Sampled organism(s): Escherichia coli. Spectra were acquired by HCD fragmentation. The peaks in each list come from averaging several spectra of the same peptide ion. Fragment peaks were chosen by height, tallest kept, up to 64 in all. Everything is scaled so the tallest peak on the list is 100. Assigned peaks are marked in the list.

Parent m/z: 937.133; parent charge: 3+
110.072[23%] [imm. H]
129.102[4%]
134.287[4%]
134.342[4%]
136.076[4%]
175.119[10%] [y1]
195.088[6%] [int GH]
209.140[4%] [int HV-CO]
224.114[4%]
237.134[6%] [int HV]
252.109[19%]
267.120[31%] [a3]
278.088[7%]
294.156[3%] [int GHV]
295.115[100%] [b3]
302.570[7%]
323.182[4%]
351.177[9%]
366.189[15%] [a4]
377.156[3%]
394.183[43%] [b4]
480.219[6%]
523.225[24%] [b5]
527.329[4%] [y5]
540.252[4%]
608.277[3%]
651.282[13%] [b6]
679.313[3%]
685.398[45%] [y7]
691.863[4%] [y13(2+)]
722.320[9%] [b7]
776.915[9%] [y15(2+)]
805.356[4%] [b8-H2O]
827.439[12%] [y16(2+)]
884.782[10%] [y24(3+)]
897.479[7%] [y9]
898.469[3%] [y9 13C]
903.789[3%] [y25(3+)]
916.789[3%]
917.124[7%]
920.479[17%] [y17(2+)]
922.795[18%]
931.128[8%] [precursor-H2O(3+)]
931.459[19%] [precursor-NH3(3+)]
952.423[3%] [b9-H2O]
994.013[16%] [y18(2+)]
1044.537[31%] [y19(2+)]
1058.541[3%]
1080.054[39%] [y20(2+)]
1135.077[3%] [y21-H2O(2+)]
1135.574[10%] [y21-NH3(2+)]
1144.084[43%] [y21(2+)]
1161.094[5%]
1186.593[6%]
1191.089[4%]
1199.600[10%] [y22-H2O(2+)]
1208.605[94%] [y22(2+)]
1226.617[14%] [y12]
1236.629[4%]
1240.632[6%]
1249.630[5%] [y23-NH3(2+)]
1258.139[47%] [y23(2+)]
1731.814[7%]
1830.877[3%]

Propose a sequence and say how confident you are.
{"(carb)-GGHVEQATFWTGLRPMTPDGTPVVGR": "very strong, 99%"}